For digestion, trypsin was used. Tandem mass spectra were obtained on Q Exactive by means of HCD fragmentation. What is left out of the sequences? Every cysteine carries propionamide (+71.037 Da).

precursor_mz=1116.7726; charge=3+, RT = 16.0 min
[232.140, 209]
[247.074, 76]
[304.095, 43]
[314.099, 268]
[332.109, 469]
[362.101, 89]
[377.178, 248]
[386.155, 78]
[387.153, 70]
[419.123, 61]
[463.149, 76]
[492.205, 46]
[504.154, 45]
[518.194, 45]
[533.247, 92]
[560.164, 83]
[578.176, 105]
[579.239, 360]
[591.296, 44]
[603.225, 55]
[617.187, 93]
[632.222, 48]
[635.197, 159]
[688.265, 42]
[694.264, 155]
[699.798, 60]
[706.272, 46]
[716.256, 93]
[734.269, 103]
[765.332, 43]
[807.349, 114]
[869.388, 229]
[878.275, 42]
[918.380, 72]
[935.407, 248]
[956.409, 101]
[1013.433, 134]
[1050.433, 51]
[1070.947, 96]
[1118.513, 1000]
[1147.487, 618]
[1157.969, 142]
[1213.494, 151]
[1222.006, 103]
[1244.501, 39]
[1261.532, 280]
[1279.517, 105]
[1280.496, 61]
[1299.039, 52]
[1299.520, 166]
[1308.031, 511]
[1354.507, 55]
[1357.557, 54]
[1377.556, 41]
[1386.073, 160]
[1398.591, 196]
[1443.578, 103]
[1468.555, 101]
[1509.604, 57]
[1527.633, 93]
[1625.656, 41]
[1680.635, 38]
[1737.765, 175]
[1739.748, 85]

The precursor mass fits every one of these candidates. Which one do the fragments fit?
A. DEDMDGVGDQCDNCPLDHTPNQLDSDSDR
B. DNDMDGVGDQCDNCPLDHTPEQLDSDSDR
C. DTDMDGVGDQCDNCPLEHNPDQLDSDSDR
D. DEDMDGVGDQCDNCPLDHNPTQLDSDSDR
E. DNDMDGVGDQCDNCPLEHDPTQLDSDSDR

Choose C, DTDMDGVGDQCDNCPLEHNPDQLDSDSDR. The b and y ion matches total 6 for A, 6 for B, 29 for C, 6 for D and 6 for E.

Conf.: high, 99%
Fragment ions: y3 (377.178) | y4 (492.205) | y5 (579.239) | y6 (694.264) | y7 (807.349) | y8 (935.407) | y9 (1050.433) | y10 (1147.487) | y11 (1261.532) | y12 (1398.591) | y12^2 (699.798) | y13 (1527.633) | y15 (1737.765) | y15^2 (869.388) | y16^2 (956.409) | y17^2 (1013.433) | y18^2 (1070.947) | y19^2 (1157.969) | y20^2 (1222.006) | y21^2 (1279.517) | y22^2 (1308.031) | y23^2 (1357.557) | y24^2 (1386.073) | y25^2 (1443.578) | b3 (332.109) | b4 (463.149) | b5 (578.176) | b6 (635.197) | b7 (734.269) | y8-17 (918.380) | y11-17 (1244.501) | y20-17^2 (1213.494) | y22-17^2 (1299.520) | y24-17^2 (1377.556) | b3-18 (314.099) | b5-18 (560.164) | b6-18 (617.187) | b7-18 (716.256) | a7 (706.272) | int. DM (247.074) | int. MDG (304.095) | int. DMD (362.101) | int. DMDG (419.123)